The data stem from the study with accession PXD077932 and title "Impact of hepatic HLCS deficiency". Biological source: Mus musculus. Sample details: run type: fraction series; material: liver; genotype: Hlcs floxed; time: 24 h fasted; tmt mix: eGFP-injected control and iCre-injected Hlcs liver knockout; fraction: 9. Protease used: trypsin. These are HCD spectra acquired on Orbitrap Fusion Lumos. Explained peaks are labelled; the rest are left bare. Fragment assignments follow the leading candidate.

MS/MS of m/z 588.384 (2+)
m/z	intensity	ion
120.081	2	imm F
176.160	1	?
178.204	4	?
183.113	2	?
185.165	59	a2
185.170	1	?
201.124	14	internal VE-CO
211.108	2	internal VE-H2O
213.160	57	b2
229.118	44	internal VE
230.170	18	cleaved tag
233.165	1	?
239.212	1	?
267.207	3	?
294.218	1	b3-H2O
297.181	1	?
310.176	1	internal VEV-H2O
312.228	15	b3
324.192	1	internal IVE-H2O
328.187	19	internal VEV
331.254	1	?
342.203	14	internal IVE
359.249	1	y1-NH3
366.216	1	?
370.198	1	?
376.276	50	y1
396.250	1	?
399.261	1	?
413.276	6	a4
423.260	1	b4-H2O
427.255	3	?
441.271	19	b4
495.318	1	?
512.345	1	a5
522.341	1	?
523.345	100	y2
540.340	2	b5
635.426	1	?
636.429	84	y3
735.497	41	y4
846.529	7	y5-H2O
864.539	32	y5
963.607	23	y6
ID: VIVEVLFK[TMT6plex] (99%)
Formula: C55[13C]4H99N10[15N]O13; Theoretical neutral mass: 1174.7528 Da; Share of listed intensity explained: 96%; Cleavages seen: 6 of 7; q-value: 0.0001; Organism: Mus musculus; Measured neutral mass: 1174.753 Da